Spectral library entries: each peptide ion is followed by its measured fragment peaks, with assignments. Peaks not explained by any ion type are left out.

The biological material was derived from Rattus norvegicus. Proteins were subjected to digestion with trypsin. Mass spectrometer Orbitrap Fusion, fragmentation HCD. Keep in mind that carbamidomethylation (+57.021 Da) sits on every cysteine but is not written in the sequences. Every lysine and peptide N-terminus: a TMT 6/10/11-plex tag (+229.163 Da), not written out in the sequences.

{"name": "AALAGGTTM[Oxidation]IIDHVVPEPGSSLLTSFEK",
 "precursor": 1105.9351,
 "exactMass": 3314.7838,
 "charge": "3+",
 "peak_list": [[120.08,14.5,"imm. F"],[230.17,100.0,"whole tag"],[242.11,8.3,"int PGS"],[273.21,15.6,"a1"],[301.21,18.7,"b1"],[329.15,8.5,"int PGSS"],[352.16,15.0,"int DHV"],[366.18,13.5,"int IDH"],[372.25,31.7,"b2"],[376.28,56.1,"y1"],[442.23,9.9,"int PGSSL"],[457.33,8.8,"a3"],[465.25,9.2,"int IDHV"],[485.33,36.8,"b3"],[505.32,16.3,"y2"],[556.37,44.2,"b4"],[613.39,15.3,"b5"],[652.39,12.3,"y3"],[670.41,25.8,"b6"],[739.42,26.6,"y4"],[771.46,30.5,"b7"],[840.47,25.6,"y5"],[854.49,13.8,"b8-H2O"],[872.51,30.7,"b8"],[953.55,15.7,"y6"],[955.54,41.4,"b9-CH4SO"],[1019.54,23.3,"b9"],[1068.63,26.8,"b10-CH4SO"],[1132.62,11.7,"b10"],[1181.71,11.8,"b11-CH4SO"],[1296.74,40.4,"b12-CH4SO"],[1360.74,9.5,"b12"],[1394.77,20.4,"y11"]]}
Reliability: very strong, 99%

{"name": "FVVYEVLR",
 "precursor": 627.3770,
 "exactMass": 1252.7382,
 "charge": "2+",
 "peak_list": [[120.08,26.6,"imm. F"],[136.08,21.0,"imm. Y"],[158.09,11.5,"y1-NH3"],[175.12,46.9,"y1"],[230.17,100.0,"whole tag"],[271.18,9.9,"y2-NH3"],[288.20,5.2,"y2"],[349.24,8.4,"a1"],[377.24,21.1,"b1"],[387.27,13.0,"y3"],[392.18,8.3,"int VYE"],[448.31,6.3,"a2"],[476.31,23.0,"b2"],[491.25,5.2,"int VVYE"],[575.38,25.2,"b3"],[738.44,13.6,"b4"],[867.48,17.5,"b5"],[877.51,4.9,"y7"]]}
Reliability: very strong, 99%

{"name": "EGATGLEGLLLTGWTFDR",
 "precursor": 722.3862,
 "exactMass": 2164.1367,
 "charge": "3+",
 "peak_list": [[120.08,44.5,"imm. F"],[159.09,8.7,"imm. W"],[175.12,23.6,"y1"],[230.17,100.0,"whole tag"],[645.34,11.9,"b5"],[730.43,6.9,"a6"],[758.42,9.0,"b6"],[781.36,11.1,"y6"],[882.41,7.5,"y7"],[887.47,6.5,"b7"],[944.49,23.4,"b8"],[995.50,6.9,"y8"],[1057.58,6.3,"b9"]]}
Reliability: very strong, 99%